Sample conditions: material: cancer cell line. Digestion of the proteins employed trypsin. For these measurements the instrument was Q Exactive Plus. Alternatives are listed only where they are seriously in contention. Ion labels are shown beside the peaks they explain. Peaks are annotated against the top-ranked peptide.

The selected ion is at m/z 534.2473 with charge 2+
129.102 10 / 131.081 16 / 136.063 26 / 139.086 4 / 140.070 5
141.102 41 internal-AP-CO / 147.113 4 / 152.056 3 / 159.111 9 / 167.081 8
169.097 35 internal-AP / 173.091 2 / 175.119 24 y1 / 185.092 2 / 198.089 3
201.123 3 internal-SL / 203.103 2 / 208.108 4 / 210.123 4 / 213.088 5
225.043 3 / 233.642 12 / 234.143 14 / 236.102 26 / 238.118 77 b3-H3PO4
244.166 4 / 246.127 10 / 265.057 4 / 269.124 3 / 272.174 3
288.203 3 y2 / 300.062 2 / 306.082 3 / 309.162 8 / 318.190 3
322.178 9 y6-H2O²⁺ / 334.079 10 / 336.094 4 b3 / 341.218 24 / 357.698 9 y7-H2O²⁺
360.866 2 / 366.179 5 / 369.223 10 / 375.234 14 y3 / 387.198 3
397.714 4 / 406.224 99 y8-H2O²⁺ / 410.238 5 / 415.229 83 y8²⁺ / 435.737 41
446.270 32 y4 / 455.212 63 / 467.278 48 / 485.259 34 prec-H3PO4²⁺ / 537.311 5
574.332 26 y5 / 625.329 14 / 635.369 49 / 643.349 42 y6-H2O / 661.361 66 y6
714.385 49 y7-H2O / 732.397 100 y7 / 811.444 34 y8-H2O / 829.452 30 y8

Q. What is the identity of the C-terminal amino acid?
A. Arginine, written R.

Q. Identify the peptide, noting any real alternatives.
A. S[Phospho]APASQASLR [95%]

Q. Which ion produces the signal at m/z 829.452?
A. Peak m/z 829.452 -> y8: the last 8 residues (PASQASLR), charge 1+.

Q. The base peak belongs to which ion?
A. The signal at m/z 732.397 corresponds to y7, namely the last 7 residues (ASQASLR), charge 1+.

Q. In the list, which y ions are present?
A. y1, y2, y3, y4, y5, y6, y7 and y8.

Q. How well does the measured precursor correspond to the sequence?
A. Theoretical m/z 534.2477; mass error -0.7 ppm.